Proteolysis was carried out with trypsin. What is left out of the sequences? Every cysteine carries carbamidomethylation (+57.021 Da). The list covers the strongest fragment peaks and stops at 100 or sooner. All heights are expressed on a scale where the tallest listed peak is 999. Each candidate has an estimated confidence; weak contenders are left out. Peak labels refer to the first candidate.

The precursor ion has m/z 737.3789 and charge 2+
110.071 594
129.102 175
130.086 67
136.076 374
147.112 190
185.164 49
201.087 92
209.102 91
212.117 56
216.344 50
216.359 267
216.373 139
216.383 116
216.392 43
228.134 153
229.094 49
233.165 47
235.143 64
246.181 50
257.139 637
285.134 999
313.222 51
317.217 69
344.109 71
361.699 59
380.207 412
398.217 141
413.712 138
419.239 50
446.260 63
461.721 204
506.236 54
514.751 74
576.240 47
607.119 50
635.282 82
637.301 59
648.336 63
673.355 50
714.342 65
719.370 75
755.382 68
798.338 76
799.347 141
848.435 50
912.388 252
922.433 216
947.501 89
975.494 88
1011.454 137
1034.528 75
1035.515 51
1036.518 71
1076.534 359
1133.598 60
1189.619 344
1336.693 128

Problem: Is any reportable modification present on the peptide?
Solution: No, none to report.

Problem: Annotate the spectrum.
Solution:
147.112 y1
246.181 y2
317.217 y3
446.260 y4
648.336 y6
719.370 y7
975.494 y10
1076.534 y11
1189.619 y12
1336.693 y13
285.134 b2
398.217 b3
755.382 b7
413.712 b8^2+
514.751 b10^2+
129.102 y1-H2O
130.086 y1-NH3
380.207 b3-H2O
506.236 b10-NH3^2+
257.139 a2
201.087 internal AE
110.071 imm. H

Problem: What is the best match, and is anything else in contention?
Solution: HFITGAQAMAEAVK
Confidence: 0.99
Next best: none
Probable co-eluting peptide: AHKGDQIGDIYVNYENNMK (3+, m/z 737.02): b2 209.102, y5 635.282, b6 637.301, y6 798.338, y7 912.388, b9 922.433, y8 1011.454, b10 1035.515